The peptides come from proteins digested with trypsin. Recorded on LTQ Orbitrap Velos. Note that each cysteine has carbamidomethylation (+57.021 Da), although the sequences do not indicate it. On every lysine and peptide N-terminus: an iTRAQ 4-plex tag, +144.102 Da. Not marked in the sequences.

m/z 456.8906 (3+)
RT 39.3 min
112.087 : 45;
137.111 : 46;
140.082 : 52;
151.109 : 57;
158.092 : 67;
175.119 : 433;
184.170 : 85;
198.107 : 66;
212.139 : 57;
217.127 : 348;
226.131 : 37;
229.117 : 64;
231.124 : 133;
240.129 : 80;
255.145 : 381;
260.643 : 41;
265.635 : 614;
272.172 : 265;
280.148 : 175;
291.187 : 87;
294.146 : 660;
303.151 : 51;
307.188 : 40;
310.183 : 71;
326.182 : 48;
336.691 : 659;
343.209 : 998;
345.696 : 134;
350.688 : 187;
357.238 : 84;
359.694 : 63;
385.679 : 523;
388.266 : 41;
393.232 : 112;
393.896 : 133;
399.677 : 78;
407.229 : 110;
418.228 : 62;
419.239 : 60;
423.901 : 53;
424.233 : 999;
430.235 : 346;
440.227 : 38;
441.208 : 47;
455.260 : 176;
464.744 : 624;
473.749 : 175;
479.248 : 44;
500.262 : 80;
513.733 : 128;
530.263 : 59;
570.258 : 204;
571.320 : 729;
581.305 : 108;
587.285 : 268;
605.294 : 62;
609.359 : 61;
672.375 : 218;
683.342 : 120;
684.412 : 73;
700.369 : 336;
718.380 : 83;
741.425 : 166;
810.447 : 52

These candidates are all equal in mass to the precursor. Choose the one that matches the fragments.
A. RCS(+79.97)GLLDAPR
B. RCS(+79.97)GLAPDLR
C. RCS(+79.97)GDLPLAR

Candidate A.

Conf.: near certain, 99%
Interpreted peaks: 112.087 imm R-NH3; 151.109 b(1)(2+); 158.092 y(1)-NH3; 175.119 y(1); 229.117 int LD; 231.124 b(2)(2+); 255.145 y(2)-NH3; 265.635 b(3)-H3PO4(2+); 272.172 y(2); 294.146 b(4)-H3PO4(2+); 326.182 y(3)-NH3; 343.209 y(3); 350.688 b(5)-H3PO4(2+); 399.677 b(5)(2+); 407.229 b(6)-H3PO4(2+); 424.233 prec-H3PO4(3+); 440.227 y(4)-H2O; 441.208 y(4)-NH3; 464.744 b(7)-H3PO4(2+); 500.262 b(8)-H3PO4(2+); 513.733 b(7)(2+); 530.263 b(3)-H3PO4; 571.320 y(5); 587.285 b(4)-H3PO4; 700.369 b(5)-H3PO4; 741.425 y(7); 810.447 y(8)-H3PO4